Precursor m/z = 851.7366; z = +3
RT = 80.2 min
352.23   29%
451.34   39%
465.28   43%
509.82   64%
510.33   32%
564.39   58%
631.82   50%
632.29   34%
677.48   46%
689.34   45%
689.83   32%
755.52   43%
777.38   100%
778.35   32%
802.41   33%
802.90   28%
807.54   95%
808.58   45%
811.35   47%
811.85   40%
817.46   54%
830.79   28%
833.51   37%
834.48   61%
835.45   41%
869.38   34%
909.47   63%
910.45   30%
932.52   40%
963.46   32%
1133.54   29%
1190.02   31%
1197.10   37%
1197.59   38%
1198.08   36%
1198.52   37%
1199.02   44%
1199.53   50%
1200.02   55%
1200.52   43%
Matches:
* [TMTpro]-GIINDDEDDEDLMMASGRPR | 90%
Theoretical neutral mass: 2552.1808 Da
Precursor mass error: +2.8 ppm
Intensity explained: 17%
From protein: WD repeat and HMG-box DNA-binding protein 1 (WDHD1, O75717)
Observed mass: 2552.188 Da
Peak identities:
1133.54 → y10
631.82 → y11^2+
689.34 → y12^2+
811.35 → y14^2+
817.46 → b5
932.52 → b6
1190.02 → b19^2+

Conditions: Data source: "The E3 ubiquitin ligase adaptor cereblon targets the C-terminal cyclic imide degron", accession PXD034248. Sampled organism(s): Homo sapiens. Digest: trypsin. Precursors were fragmented using CID. Fragment tolerance: 0.5 m/z.